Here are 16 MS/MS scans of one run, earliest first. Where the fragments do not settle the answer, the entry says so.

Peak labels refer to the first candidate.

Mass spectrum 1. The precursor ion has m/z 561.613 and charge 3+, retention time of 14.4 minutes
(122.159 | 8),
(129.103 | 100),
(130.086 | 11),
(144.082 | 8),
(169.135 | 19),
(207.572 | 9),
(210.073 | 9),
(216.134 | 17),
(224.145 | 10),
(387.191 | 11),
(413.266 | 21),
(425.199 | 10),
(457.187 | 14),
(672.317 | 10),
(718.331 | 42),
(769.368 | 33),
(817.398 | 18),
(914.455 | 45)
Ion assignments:
  718.331 y6
  817.398 y7 +V
  914.455 y8 +P
  425.199 b4
  769.368 b7 +ESK
  129.103 y1-H2O
  130.086 y1-NH3
  216.134 int SK
  457.187 int PTEE
  672.317 int PTEESK
Leading candidate: PPTEESKPVDQAQEK, probability 90%
Formula: C71H115N19O28
Share of listed intensity explained: 76%
Bond coverage: 4 of 14
Organism: Sordaria macrospora
Order not fixed by the main ion series: P1-E4, E5-K7, D10-K15

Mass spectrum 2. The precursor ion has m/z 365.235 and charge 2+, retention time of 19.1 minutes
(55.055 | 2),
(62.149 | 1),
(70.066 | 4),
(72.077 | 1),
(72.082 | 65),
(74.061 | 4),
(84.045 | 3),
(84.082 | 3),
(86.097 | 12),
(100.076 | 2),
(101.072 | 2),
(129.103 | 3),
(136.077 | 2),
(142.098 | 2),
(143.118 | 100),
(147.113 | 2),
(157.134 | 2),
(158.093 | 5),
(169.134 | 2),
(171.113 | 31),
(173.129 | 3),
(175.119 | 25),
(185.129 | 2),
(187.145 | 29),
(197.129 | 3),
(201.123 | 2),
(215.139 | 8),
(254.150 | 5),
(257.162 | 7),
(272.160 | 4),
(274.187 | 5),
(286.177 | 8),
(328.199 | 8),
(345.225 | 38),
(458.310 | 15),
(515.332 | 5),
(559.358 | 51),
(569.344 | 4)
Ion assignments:
  175.119 y1 +R
  274.187 y2 +V
  345.225 y3 +A
  458.310 y4 +I
  559.358 y5 +T
  171.113 b2 +AV
  272.160 b3 +T
  158.093 y1-NH3
  257.162 y2-NH3
  328.199 y3-NH3
  254.150 b3-H2O
  143.118 a2
  157.134 int IA-CO
  173.129 int VT-CO
  185.129 int IA
  187.145 int TI-CO
  197.129 int TI-H2O
  201.123 int VT
  215.139 int TI
  286.177 int TIA
  72.082 immonium V
  74.061 immonium T
  86.097 immonium L/I
Leading candidate: AVTIAVR, probability 98%
Formula: C32H60N10O9
Share of listed intensity explained: 92%
Bond coverage: 5 of 6
Organism: Sordaria macrospora
Order not fixed by the main ion series: A1-V2

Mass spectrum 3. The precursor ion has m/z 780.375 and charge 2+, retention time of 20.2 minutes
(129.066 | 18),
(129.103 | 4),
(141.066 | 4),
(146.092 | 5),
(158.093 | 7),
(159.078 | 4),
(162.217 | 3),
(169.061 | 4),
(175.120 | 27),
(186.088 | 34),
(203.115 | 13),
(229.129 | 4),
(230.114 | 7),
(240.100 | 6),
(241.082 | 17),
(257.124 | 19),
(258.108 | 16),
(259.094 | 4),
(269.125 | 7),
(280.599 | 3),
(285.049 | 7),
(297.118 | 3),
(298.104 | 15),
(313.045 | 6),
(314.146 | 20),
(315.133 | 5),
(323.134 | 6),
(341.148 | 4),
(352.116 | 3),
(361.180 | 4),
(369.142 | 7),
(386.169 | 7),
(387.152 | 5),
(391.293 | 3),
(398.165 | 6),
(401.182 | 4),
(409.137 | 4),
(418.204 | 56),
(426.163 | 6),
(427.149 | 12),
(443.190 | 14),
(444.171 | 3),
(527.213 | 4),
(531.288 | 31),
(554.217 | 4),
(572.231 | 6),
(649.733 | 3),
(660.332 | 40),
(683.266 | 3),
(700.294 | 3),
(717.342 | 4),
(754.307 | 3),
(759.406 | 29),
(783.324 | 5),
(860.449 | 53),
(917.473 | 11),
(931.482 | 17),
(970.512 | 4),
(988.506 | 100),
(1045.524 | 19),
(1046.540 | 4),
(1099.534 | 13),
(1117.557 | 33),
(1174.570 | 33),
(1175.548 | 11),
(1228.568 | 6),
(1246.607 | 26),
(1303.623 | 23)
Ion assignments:
  175.120 y1 +R
  1117.557 y11
  1246.607 y12 +E
  1303.623 y13 +G
  257.124 b2 +QQ
  314.146 b3 +G
  443.190 b4 +E
  158.093 y1-NH3
  1099.534 y11-H2O
  1228.568 y12-H2O
  240.100 b2-NH3
  297.118 b3-NH3
  426.163 b4-NH3
  229.129 a2
  230.114 int SAA
  315.133 int QGE
Leading candidate: QQGEPSAASAC(cam)NLAR, probability 90%
Formula: C61H102N22O24S
Share of listed intensity explained: 25%
Bond coverage: 4 of 14
Organism: Sordaria macrospora
Order not fixed by the main ion series: P5-A14

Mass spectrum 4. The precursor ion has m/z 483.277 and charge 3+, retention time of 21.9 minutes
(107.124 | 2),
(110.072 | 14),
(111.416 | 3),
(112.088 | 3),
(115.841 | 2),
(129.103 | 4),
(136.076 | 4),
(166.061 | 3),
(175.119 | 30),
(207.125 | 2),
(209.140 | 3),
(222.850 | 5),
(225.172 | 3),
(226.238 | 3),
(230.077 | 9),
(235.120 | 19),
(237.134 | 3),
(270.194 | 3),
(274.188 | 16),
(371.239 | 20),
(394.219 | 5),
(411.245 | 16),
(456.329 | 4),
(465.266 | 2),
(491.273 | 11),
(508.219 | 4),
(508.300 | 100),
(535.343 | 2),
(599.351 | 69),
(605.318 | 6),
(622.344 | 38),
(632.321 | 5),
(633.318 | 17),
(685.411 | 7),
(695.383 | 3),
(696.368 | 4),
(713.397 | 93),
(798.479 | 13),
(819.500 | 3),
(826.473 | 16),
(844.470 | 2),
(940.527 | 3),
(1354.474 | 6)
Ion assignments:
  175.119 y1 +R
  274.188 y2 +V
  411.245 y3 +H
  508.300 y4 +P
  622.344 y5 +N
  270.194 b2 +RL
  371.239 b3 +T
  599.351 b5 +ID
  713.397 b6 +N
  826.473 b7 +I
  940.527 b8 +N
  394.219 y3-NH3
  491.273 y4-NH3
  605.318 y5-NH3
  695.383 b6-H2O
  696.368 b6-NH3
  207.125 int PH-CO
  209.140 int HV-CO
  230.077 int DN
  235.120 int PH
  237.134 int HV
  110.072 immonium H
  112.088 immonium R-NH3
Leading candidate: RLTIDNINPHVR, probability 99%
Formula: C62H106N22O18
Share of listed intensity explained: 84%
Bond coverage: 9 of 11
Organism: Sordaria macrospora
Order not fixed by the main ion series: R1-L2, I4-D5

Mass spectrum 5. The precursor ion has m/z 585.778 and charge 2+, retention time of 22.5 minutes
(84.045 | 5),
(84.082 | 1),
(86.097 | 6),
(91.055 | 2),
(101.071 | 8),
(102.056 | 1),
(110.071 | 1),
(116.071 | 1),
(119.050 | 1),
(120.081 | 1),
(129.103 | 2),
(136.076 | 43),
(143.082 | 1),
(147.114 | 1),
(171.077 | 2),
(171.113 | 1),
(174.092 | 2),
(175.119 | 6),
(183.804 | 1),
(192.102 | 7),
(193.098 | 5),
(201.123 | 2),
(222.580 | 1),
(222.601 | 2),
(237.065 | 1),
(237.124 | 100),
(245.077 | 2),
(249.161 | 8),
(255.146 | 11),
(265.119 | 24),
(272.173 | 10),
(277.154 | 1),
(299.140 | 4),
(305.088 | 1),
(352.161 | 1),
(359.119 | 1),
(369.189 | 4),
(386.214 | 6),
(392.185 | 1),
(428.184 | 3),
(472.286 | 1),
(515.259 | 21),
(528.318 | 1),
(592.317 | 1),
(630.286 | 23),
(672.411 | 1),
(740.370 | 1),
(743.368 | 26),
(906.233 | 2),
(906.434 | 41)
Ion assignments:
  175.119 y1 +R
  272.173 y2 +P
  386.214 y3 +N
  515.259 y4 +E
  630.286 y5 +D
  743.368 y6 +L
  906.434 y7 +Y
  265.119 b2 +TY
  428.184 b3 +Y
  255.146 y2-NH3
  369.189 y3-NH3
  237.124 a2
  245.077 int DE
  249.161 int YL-CO
  277.154 int YL
  359.119 int DEN
  392.185 int YLD
  84.045 immonium E-H2O
  86.097 immonium L/I
  102.056 immonium E
  136.076 immonium Y
Leading candidate: TYYLDENPR, probability 99%
Formula: C52H75N13O18
Share of listed intensity explained: 86%
Bond coverage: 7 of 8
Organism: Sordaria macrospora
Order not fixed by the main ion series: T1-Y2

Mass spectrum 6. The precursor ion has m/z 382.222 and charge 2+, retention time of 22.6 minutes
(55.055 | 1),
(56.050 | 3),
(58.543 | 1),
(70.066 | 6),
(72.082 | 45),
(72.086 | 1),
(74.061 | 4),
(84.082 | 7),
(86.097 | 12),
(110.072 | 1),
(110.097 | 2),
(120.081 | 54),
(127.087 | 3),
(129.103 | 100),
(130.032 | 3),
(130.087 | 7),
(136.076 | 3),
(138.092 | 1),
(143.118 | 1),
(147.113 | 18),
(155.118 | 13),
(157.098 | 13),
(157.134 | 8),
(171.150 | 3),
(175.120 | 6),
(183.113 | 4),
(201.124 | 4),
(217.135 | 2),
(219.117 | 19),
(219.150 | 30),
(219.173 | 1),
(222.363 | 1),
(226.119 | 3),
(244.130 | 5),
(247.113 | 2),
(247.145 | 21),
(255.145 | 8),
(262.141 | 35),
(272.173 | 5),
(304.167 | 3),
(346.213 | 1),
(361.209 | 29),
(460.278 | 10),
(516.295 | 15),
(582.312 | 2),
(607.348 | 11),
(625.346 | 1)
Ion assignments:
  147.113 y1 +K
  262.141 y2 +D
  361.209 y3 +V
  460.278 y4 +V
  607.348 y5 +F
  157.098 b2 +GV
  304.167 b3 +F
  130.087 y1-NH3
  244.130 y2-H2O
  129.103 a2
  219.150 int VF-CO
  247.145 int VF
  346.213 int VFV
  72.082 immonium V
  84.082 immonium K-NH3
  120.081 immonium F
Leading candidate: GVFVVDK, probability 99%
Formula: C36H58N8O10
Share of listed intensity explained: 73%
Bond coverage: 5 of 6
Organism: Sordaria macrospora
Order not fixed by the main ion series: G1-V2

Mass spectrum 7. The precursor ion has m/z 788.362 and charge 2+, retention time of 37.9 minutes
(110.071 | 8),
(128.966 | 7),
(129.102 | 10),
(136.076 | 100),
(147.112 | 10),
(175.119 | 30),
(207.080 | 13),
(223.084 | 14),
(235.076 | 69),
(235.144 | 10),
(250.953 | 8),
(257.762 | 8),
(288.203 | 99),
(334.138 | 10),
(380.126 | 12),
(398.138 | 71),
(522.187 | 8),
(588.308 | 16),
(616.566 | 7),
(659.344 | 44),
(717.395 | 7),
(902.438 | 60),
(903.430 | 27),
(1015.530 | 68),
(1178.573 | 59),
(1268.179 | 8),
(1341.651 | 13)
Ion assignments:
  175.119 y1 +R
  288.203 y2 +L
  588.308 y5 +AND
  659.344 y6 +A
  902.438 y8 +NE
  1015.530 y9 +L
  1178.573 y10 +Y
  1341.651 y11 +Y
  235.076 b2 +M(ox)S
  398.138 b3 +Y
  334.138 b3-CH4SO
  380.126 b3-H2O
  207.080 a2
  136.076 immonium Y
Leading candidate: M(ox)SYYLNEAANDLR, probability 99%
Formula: C67H102N18O24S
Share of listed intensity explained: 83%
Bond coverage: 8 of 12
Organism: Sordaria macrospora
Order not fixed by the main ion series: M1-S2, N6-E7, A9-D11

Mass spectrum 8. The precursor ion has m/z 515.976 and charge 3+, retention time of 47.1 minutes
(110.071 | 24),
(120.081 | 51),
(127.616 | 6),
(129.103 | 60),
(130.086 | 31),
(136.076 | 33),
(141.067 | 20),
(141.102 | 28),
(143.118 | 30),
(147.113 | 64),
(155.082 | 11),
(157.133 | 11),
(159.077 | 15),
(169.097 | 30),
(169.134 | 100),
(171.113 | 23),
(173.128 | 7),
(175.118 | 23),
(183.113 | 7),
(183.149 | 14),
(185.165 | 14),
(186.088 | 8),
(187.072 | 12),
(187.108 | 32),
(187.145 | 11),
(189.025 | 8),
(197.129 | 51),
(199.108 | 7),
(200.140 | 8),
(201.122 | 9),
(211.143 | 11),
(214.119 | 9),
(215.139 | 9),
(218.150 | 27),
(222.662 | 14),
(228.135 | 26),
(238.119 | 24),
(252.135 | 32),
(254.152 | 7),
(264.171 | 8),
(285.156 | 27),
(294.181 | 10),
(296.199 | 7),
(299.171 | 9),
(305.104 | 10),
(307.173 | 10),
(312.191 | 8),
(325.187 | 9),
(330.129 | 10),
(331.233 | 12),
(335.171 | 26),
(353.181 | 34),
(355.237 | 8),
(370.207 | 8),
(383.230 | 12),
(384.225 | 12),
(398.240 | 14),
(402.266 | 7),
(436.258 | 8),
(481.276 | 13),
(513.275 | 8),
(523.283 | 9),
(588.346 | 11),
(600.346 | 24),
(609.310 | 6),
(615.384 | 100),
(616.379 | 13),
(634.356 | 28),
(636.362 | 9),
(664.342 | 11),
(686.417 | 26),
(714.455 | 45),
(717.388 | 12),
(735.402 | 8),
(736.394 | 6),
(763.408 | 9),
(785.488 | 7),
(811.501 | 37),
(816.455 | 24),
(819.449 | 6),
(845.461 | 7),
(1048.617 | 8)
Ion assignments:
  147.113 y1 +K
  218.150 y2 +A
  331.233 y3 +L
  402.266 y4 +A
  615.384 y6 +VN
  714.455 y7 +V
  811.501 y8 +P
  169.097 b2 +AP
  383.230 b4 +LT
  634.356 b7 +PPG
  735.402 b8 +T
  129.103 y1-H2O
  130.086 y1-NH3
  200.140 y2-H2O
  201.122 y2-NH3
  1048.617 y11-H2O
  264.171 b3-H2O
  717.388 b8-H2O
  141.102 a2
  252.135 int PPG
  285.156 int VNA
  294.181 int PLT-H2O
  296.199 int PVV
  299.171 int NAL
  312.191 int PLT
  353.181 int TPPG
  370.207 int NALA
  384.225 int VVNA
  398.240 int VNAL
  481.276 int PVVNA
Leading candidate: APLTPPGTPVVNALAK, probability 99%
Formula: C71H120N18O20
Share of listed intensity explained: 45%
Bond coverage: 10 of 15
Organism: Sordaria macrospora
Order not fixed by the main ion series: A1-P2, L3-T4, P5-G7, V11-N12

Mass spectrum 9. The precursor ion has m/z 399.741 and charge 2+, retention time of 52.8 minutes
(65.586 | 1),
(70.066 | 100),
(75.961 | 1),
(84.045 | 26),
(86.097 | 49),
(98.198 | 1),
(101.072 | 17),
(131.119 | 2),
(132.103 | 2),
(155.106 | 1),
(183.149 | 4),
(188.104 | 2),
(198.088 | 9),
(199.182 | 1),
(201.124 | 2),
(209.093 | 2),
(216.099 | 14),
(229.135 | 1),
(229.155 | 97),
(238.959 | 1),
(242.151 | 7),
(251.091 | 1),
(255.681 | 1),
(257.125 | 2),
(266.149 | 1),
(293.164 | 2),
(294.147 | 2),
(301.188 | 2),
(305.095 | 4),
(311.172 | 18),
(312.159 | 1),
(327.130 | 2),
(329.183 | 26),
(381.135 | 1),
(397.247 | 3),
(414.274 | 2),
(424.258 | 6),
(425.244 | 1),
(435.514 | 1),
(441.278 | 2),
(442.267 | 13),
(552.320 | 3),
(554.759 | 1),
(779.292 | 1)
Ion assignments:
  229.155 y2 +IP
  442.267 y4 +NV
  201.124 b2 +SI
  424.258 y4-H2O
  425.244 y4-NH3
  552.320 b6-H2O
  70.066 immonium P
  86.097 immonium L/I
Leading candidate: SIGVNVIP, probability 80%; else something unlisted, probability 20%

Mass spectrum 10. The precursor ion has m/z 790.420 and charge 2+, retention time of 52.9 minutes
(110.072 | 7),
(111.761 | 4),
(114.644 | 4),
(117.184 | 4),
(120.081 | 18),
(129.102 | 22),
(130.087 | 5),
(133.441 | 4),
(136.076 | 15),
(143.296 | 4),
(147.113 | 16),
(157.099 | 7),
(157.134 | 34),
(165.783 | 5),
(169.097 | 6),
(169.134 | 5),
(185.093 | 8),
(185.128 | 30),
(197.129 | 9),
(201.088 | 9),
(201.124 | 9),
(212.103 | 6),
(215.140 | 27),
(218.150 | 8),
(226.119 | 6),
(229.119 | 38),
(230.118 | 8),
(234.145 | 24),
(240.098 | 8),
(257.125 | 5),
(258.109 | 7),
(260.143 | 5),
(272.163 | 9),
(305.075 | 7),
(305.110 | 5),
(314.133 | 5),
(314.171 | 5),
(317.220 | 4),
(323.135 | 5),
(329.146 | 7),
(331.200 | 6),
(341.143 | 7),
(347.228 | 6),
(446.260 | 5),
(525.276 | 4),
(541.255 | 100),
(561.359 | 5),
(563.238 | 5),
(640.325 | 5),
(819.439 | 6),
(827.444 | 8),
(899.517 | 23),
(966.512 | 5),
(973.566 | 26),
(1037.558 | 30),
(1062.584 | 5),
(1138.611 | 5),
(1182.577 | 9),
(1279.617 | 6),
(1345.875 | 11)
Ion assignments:
  147.113 y1 +K
  218.150 y2 +A
  317.220 y3 +V
  827.444 y7
  1037.558 y9 +PL
  1138.611 y10 +T
  185.128 b2 +LA
  314.171 b3 +E
  640.325 b6 +QTP
  129.102 y1-H2O
  130.087 y1-NH3
  201.124 y2-NH3
  973.566 y9-CH4SO
  525.276 b5-H2O
  157.134 a2
  329.146 int AEQ
  136.076 immonium Y
Leading candidate: LAEQTPLSM(ox)LYVAK, probability 90%
Formula: C71H118N16O22S
Share of listed intensity explained: 34%
Bond coverage: 9 of 13
Organism: Sordaria macrospora
Order not fixed by the main ion series: L1-A2, S8-Y11

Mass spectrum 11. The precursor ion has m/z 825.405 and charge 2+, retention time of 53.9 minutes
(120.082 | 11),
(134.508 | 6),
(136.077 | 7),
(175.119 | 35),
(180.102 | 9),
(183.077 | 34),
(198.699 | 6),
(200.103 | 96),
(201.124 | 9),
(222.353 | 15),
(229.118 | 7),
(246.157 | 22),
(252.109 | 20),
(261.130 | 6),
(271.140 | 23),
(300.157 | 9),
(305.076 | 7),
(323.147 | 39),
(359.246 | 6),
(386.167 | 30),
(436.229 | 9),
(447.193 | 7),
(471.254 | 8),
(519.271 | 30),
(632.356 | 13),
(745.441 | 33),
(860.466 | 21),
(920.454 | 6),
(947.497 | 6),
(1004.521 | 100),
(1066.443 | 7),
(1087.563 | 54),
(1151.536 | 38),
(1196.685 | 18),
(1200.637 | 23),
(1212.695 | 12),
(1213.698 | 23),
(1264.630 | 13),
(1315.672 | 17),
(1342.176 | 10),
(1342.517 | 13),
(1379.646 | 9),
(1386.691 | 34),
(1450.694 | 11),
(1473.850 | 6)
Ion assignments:
  175.119 y1 +R
  246.157 y2 +A
  359.246 y3 +I
  519.271 y4 +C(cam)
  632.356 y5 +L
  745.441 y6 +L
  860.466 y7 +D
  947.497 y8 +S
  1004.521 y9 +G
  1264.630 y11 +IM(ox)
  1379.646 y12 +D
  1450.694 y13 +A
  200.103 b2 +AQ
  271.140 b3 +A
  386.167 b4 +D
  1087.563 y10-CH4SO
  1200.637 y11-CH4SO
  1315.672 y12-CH4SO
  183.077 b2-NH3
  201.124 int DI-CO
  229.118 int DI
  300.157 int ADI
  447.193 int ADIM(ox)
Leading candidate: AQADIM(ox)GSDLLC(cam)IAR, probability 99%
Formula: C67H116N20O24S2
Share of listed intensity explained: 66%
Bond coverage: 12 of 14
Organism: Sordaria macrospora
Order not fixed by the main ion series: A1-Q2, I5-M6

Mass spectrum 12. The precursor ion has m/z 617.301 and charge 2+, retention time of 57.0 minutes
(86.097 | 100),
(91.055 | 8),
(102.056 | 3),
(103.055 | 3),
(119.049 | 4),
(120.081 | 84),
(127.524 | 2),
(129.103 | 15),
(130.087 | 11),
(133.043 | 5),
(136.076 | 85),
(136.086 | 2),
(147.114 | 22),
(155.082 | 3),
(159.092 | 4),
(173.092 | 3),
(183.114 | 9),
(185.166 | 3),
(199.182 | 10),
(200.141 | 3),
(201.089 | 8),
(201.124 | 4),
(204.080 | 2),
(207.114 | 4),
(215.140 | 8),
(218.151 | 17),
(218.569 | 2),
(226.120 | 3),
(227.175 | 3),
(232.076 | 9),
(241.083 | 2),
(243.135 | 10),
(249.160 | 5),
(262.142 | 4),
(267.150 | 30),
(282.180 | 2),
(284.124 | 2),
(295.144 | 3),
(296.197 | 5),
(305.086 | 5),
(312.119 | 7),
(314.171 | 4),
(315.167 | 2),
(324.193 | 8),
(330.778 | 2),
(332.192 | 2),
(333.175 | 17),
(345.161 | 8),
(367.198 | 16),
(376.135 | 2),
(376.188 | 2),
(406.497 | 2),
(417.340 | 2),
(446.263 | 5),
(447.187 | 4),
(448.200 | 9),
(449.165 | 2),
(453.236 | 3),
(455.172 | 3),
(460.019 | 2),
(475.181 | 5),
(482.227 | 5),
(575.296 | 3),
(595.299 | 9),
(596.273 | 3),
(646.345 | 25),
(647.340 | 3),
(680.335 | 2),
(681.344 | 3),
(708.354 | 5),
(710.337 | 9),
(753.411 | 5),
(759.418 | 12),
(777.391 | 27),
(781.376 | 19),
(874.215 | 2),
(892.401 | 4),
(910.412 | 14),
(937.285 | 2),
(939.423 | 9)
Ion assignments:
  147.114 y1 +K
  367.198 y3 +GY
  482.227 y4 +D
  710.337 y6 +DL
  781.376 y7 +A
  910.412 y8 +E
  324.193 b3 +(pyro)-QVI
  453.236 b4 +E
  129.103 y1-H2O
  130.087 y1-NH3
  892.401 y8-H2O
  183.114 a2
  296.197 a3
  173.092 int EA-CO
  201.089 int EA
  215.140 int IE-CO
  243.135 int IE
  314.171 int IEA
  86.097 immonium L/I
  102.056 immonium E
  136.076 immonium Y
Leading candidate: (pyro)-QVIEADLDGYK, probability 90%
Formula: C55H84N12O20
Share of listed intensity explained: 47%
Bond coverage: 6 of 10
Organism: Sordaria macrospora
Order not fixed by the main ion series: Q1-I3, D6-L7, G9-Y10

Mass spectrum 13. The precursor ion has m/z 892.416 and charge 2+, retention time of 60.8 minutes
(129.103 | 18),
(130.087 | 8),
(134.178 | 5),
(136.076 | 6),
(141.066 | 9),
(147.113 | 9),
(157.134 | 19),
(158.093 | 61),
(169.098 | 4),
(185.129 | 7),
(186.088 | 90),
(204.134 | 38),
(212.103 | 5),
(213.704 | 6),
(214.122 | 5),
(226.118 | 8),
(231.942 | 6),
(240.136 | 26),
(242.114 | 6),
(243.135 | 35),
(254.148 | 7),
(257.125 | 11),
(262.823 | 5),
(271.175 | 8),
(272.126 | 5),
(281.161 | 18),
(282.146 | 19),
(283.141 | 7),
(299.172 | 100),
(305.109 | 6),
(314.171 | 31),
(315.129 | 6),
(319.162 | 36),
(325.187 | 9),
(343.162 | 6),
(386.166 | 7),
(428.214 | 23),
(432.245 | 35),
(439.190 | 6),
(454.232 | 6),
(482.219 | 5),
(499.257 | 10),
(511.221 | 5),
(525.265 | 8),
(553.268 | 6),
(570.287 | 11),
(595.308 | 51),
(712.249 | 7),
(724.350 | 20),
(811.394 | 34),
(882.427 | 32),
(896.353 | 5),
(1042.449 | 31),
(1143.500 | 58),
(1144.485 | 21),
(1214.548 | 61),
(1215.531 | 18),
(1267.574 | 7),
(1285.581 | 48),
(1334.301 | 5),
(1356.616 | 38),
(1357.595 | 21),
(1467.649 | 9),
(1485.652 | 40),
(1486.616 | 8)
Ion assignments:
  147.113 y1 +K
  204.134 y2 +G
  319.162 y3 +D
  432.245 y4 +L
  595.308 y5 +Y
  724.350 y6 +E
  811.394 y7 +S
  882.427 y8 +A
  1042.449 y9 +C(cam)
  1143.500 y10 +T
  1214.548 y11 +A
  1285.581 y12 +A
  1356.616 y13 +A
  1485.652 y14 +E
  186.088 b2 +NA
  299.172 b3 +L
  428.214 b4 +E
  499.257 b5 +A
  570.287 b6 +A
  129.103 y1-H2O
  130.087 y1-NH3
  1267.574 y12-H2O
  1467.649 y14-H2O
  281.161 b3-H2O
  282.146 b3-NH3
  482.219 b5-NH3
  553.268 b6-NH3
  158.093 a2
  271.175 a3
  157.134 int AL-CO
  185.129 int AL
  243.135 int LE
  272.126 int EAA
  314.171 int ALE
  343.162 int EAAA
  136.076 immonium Y
Leading candidate: NALEAAATC(cam)ASEYLDGK, probability 99%
Formula: C74H118N20O29S
Share of listed intensity explained: 81%
Bond coverage: 15 of 16
Organism: Sordaria macrospora
Order not fixed by the main ion series: N1-A2

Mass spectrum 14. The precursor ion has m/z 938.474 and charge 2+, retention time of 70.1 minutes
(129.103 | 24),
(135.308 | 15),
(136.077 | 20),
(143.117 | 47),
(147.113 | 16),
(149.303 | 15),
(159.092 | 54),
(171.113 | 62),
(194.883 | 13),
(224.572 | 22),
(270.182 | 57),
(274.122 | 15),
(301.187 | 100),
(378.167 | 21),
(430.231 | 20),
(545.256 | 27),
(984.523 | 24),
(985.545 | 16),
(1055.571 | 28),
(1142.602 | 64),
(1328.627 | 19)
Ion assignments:
  147.113 y1 +K
  301.187 y3 +PG
  430.231 y4 +E
  545.256 y5 +D
  984.523 y10
  1055.571 y11 +A
  1142.602 y12 +S
  171.113 b2 +GL
  270.182 b3 +V
  129.103 y1-H2O
  143.117 a2
  378.167 int VYD
  136.077 immonium Y
  159.092 immonium W
Leading candidate: GLVYDWSAGGLLVDEPGK, probability 90%
Formula: C86H130N20O27
Share of listed intensity explained: 83%
Bond coverage: 9 of 17
Organism: Sordaria macrospora
Order not fixed by the main ion series: G1-L2, Y4-W6, G9-V13, P16-G17

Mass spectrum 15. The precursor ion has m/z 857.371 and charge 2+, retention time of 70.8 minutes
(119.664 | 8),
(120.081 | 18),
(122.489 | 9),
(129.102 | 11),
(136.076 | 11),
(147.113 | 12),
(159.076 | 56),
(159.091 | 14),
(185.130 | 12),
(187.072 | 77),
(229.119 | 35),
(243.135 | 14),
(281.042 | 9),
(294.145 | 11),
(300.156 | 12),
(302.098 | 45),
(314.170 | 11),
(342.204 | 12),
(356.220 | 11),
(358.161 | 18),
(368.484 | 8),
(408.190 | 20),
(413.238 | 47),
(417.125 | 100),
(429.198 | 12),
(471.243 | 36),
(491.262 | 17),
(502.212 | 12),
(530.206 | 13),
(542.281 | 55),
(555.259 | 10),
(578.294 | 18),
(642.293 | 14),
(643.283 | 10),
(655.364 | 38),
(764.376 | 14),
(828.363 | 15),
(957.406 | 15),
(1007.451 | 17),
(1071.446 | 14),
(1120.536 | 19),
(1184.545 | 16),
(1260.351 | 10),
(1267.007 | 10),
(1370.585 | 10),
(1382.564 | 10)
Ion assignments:
  147.113 y1 +K
  294.145 y2 +M(ox)
  408.190 y3 +N
  555.259 y4 +F
  642.293 y5 +S
  828.363 y6 +W
  957.406 y7 +E
  1071.446 y8 +N
  1184.545 y9 +L
  187.072 b2 +DA
  302.098 b3 +D
  417.125 b4 +D
  530.206 b5 +I
  643.283 b6 +L
  129.102 y1-H2O
  491.262 y4-CH4SO
  578.294 y5-CH4SO
  764.376 y6-CH4SO
  1007.451 y8-CH4SO
  1120.536 y9-CH4SO
  159.076 a2
  502.212 a5
  229.119 int DI
  342.204 int DIL
  120.081 immonium F
  159.091 immonium W
Leading candidate: DADDILNEWSFNM(ox)K, probability 90%
Formula: C74H108N18O27S
Share of listed intensity explained: 64%
Bond coverage: 12 of 13
Organism: Sordaria macrospora
Order not fixed by the main ion series: D1-A2

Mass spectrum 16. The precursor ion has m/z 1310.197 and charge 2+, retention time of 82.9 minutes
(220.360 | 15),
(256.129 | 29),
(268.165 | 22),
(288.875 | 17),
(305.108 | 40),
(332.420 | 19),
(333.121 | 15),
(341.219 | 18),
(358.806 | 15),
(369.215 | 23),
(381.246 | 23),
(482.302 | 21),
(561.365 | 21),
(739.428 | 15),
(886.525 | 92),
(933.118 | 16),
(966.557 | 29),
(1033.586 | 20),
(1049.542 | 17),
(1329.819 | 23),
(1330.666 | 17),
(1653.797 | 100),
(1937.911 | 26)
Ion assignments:
  561.365 y5
  886.525 y8 +PID
  1033.586 y9 +F
  1653.797 y14
  256.129 b3 +TPG
  369.215 b4 +L
  482.302 b5 +I
  739.428 b8 +SLG
  966.557 b11 +GGL
  341.219 a4
  268.165 int PGL
Leading candidate: TPGLISLGGGLPC(cam)AEYFPIDSITLK, probability 90%
Formula: C120H191N27O36S
Share of listed intensity explained: 62%
Bond coverage: 8 of 24
Organism: Sordaria macrospora
Order not fixed by the main ion series: T1-G3, S6-G8, G9-L11, P12-Y16, P18-D20, S21-K25

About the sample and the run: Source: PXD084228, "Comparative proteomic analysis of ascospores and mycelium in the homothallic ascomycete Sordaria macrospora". The biological material was derived from Sordaria macrospora. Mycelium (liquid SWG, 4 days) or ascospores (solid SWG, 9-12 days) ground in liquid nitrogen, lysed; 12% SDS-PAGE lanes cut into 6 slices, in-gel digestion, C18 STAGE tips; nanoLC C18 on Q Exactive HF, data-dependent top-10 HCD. Proteolytic enzyme: trypsin. MS2 spectra: HCD, acquired on Q Exactive HF.